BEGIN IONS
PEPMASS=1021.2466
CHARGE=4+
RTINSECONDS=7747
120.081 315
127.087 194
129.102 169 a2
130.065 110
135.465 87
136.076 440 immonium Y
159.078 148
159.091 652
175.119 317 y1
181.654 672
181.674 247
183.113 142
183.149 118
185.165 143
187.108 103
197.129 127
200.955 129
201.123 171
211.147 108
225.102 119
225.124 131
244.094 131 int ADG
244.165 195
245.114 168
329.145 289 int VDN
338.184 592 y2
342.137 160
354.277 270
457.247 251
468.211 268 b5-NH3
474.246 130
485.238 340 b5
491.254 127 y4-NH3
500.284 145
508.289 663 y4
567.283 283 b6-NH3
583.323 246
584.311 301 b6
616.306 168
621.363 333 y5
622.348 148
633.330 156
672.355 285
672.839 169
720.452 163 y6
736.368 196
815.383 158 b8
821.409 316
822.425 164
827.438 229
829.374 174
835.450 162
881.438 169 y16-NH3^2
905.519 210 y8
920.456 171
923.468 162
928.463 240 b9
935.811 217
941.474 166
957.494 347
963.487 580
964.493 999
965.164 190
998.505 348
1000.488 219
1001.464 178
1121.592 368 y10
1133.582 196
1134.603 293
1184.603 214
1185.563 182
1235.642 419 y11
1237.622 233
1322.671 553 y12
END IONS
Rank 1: GVDNVVAC[+57.0215]LGDTAAAADGTMTVTLEDVLSNTDGQVIAVYR
Chance of being right: 90%
Other possibilities: -
Modified residues: carbamidomethylation on C8 | Precursor mass error: -1.1 ppm | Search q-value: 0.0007 | Protein: Uncharacterized protein Rv0034 (Rv0034, P9WM93) | Protein's organism: Mycobacterium tuberculosis | Neutral mass: 4080.957 Da

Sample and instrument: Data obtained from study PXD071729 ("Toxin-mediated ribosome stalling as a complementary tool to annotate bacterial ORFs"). Sample: Mycobacterium tuberculosis H37Rv. Digestion: trypsin. Which instrument? Orbitrap Eclipse.